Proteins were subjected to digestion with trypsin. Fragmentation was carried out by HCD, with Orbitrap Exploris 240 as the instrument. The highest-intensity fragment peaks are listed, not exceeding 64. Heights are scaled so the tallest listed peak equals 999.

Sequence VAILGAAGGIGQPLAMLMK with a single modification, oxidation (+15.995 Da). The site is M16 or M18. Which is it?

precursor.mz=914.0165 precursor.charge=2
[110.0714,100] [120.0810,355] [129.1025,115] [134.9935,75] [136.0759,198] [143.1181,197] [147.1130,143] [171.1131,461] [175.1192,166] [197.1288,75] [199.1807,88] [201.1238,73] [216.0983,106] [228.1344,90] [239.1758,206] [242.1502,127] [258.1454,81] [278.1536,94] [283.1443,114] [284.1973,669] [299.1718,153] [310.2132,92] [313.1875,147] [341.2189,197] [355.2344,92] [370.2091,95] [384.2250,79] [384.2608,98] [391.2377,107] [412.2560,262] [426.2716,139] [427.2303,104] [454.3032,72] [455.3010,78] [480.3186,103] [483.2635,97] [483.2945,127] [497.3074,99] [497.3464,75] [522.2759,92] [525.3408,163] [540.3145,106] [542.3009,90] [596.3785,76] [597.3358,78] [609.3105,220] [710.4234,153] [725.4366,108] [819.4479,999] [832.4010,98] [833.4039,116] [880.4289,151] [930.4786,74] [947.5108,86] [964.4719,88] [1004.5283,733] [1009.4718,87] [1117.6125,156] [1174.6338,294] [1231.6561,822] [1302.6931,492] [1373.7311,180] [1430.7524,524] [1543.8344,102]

Localized to M16: VAILGAAGGIGQPLAM(+15.99)LMK. The site that agrees with y2 at 278.1536 and y3 at 391.2377 is M16 and not M18.

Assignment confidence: 99%
Ions assigned:
129.10,y1-H2O
143.12,a2
147.11,y1
171.11,b2
228.13,GGI internal
242.15,LGA internal
278.15,y2
284.20,b3
299.17,IGQ internal
313.19,LGAA internal
355.23,AILG internal
391.24,y3
454.30,b5
497.35,a6
525.34,b6
542.30,PLAM(+15.99)L internal
596.38,b7
609.31,y5
710.42,b9
819.45,y7
930.48,y8-NH3
947.51,y8
1004.53,y9
1117.61,y10
1174.63,y11
1231.66,y12
1302.69,y13
1373.73,y14
1430.75,y15
1543.83,y16